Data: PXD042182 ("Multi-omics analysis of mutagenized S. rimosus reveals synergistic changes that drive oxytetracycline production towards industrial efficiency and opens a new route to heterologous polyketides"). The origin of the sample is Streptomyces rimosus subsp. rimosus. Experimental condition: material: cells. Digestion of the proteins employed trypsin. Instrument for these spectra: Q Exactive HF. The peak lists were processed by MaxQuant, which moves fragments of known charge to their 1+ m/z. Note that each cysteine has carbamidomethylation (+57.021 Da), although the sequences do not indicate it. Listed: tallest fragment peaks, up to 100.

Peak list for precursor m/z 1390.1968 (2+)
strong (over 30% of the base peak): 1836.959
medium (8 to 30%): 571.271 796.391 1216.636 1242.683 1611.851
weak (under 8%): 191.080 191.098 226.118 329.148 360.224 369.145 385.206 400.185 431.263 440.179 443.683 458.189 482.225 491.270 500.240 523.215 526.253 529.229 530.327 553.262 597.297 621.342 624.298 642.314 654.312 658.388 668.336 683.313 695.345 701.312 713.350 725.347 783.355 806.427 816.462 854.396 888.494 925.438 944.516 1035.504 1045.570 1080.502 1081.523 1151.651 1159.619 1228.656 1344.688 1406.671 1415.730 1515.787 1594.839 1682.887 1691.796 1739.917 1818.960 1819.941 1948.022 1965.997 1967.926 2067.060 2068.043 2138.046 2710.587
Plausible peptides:
1. AAIEDAAATEPGAPVAQGNTGAGTGAVAGGVK: 0.99
Mods: none | Calculated mass: 2778.3784 Da | Precursor mass error: +0.2 ppm | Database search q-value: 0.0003 | From protein: Peptidase family S58 (SRIMR7_23920, A0ABY3Z5G2) | Location: 155-186 | Species: Streptomyces rimosus | Precursor neutral mass: 2778.379 Da | Residues the ladder does not order: A1-E4, P14-V15, G21-A22, G23-T24, G25-A26, G29-K32
Ions assigned:
1836.959,y22
1611.851,y19
796.391,b9-18
571.271,b6
1216.636,y15
642.314,b7
1415.730,y17
944.516,y12
925.438,b10-18
713.350,b8
431.263,y5
816.462,y10
2067.060,y24
1045.570,y13
1819.941,y22-17
1159.619,y14
1948.022,y23-18
658.388,y8
1965.997,y23
806.427,y19(2+)
553.262,b6-18
500.240,b5
482.225,b5-18
226.118,int. PGA
1344.688,y16
1594.839,y19-17
530.327,y6
1818.960,y22-18
360.224,y4
385.206,b4
329.148,int. DAAA
1682.887,y20
624.298,b7-18
1739.917,y21
695.345,b8-18